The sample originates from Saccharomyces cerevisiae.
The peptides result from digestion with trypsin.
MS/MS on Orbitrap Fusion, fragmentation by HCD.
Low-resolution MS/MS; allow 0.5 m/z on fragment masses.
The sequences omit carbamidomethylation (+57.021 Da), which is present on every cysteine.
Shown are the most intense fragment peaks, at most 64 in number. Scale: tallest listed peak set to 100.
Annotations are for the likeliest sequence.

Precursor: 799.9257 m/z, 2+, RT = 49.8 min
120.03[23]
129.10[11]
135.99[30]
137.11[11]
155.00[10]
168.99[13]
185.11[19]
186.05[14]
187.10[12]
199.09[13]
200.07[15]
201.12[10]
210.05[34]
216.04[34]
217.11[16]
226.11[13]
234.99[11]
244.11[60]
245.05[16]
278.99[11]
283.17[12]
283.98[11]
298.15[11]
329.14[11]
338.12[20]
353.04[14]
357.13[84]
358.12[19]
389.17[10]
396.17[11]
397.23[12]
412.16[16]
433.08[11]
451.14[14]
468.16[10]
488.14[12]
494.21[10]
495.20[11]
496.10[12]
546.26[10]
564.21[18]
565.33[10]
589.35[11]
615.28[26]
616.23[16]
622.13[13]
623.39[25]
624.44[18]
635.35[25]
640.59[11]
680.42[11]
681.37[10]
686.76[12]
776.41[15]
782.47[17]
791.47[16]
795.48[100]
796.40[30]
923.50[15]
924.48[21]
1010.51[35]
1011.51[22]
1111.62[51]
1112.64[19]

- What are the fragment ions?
  185.11 is y1 +R[Label:13C(6)15N(4)]; 397.23 is y3 +LV; 795.48 is y7; 923.50 is y8 +Q; 1010.51 is y9 +S; 1111.62 is y10 +T; 244.11 is b2 +NE; 357.13 is b3 +I; 488.14 is b4 +M; 589.35 is b5 +T; 680.42 is y6-H2O; 226.11 is b2-H2O; 216.04 is a2; 329.14 is a3; 358.12 is b3 iso1; 796.40 is y7 iso1; 1011.51 is y9 iso1; 1112.64 is y10 iso1

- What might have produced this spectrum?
  1) NEIMTSQPSLTLVR[Label:13C(6)15N(4)], probability 0.99

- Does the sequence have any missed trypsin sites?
  It has none.

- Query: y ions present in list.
  y1, y3, y7, y8, y9 and y10.